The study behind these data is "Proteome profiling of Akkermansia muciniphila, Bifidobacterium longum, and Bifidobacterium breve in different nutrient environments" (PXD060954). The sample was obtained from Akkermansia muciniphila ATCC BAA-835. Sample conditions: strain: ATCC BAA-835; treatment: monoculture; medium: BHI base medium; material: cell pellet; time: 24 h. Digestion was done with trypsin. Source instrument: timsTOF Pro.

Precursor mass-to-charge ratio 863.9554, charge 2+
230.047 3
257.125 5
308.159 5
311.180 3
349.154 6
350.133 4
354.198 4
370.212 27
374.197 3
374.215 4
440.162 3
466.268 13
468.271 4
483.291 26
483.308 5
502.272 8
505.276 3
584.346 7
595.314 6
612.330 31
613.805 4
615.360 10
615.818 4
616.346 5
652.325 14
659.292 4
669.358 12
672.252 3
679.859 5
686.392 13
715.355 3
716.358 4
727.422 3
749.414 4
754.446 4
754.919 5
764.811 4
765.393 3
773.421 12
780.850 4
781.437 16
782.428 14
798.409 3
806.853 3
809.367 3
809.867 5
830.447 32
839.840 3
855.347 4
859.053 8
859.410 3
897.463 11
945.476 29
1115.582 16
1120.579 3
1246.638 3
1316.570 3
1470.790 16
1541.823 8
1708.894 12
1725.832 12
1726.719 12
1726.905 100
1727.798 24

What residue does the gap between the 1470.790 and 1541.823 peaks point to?
The step is 71.033; alanine (A) has residue mass 71.037 and matches it.

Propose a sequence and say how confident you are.
NAALLEGIDGSALQQAR (firm, 99%)

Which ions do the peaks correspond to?
| m/z | ion |
|---|---|
| 1726.905 | precursor |
| 830.447 | y8 |
| 612.330 | b6 |
| 945.476 | y9 |
| 370.212 | b4 |
| 483.291 | b5 |
| 1470.790 | y14 |
| 1115.582 | y11 |
| 652.325 | b7-17 |
| 782.428 | b8 |
| 686.392 | y6 |
| 466.268 | b5-17 |
| 669.358 | b7 |
| 773.421 | y7 |
| 897.463 | b9 |
| 615.360 | y5 |
| 1541.823 | y15 |
| 502.272 | y4 |
| 595.314 | b6-17 |
| 257.125 | b3 |
| 374.215 | y3 |
| 613.805 | y12-18(2+) |
| 754.446 | a8 |
| 798.409 | y16-17(2+) |

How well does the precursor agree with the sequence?
The error is -2.7 ppm relative to the theoretical m/z of 863.9578.

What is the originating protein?
oligopeptidase A (Amuc_2040, B2UP79), residues 212 to 228.